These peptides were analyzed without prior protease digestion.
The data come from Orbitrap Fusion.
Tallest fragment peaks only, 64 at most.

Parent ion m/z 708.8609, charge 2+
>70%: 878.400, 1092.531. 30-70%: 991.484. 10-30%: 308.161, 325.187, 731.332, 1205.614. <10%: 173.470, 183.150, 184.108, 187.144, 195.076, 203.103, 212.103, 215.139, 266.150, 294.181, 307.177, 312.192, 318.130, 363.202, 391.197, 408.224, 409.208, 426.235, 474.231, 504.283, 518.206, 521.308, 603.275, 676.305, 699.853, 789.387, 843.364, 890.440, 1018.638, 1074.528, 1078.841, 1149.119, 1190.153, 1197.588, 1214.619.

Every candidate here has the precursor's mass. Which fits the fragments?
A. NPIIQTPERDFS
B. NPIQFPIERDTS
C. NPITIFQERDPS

Choice C (NPITIFQERDPS). Match counts for b and y ions: 4 for A, 5 for B and 13 for C.

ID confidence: confident
Ions assigned: y2 at 203.103 | y3 at 318.130 | y4 at 474.231 | y5 at 603.275 | y6 at 731.332 | y7 at 878.400 | y8 at 991.484 | y9 at 1092.531 | y10 at 1205.614 | b2 at 212.103 | b3 at 325.187 | b4 at 426.235 | b10 at 1214.619 | y9-H2O at 1074.528 | b2-NH3 at 195.076 | b3-H2O at 307.177 | b3-NH3 at 308.161 | b4-H2O at 408.224 | b4-NH3 at 409.208 | b5-H2O at 521.308 | b10-NH3 at 1197.588 | a2 at 184.108 | parent-H2O++ at 699.853 | internal IT-CO at 187.144 | internal IT at 215.139 | internal PIT-H2O at 294.181 | internal PIT at 312.192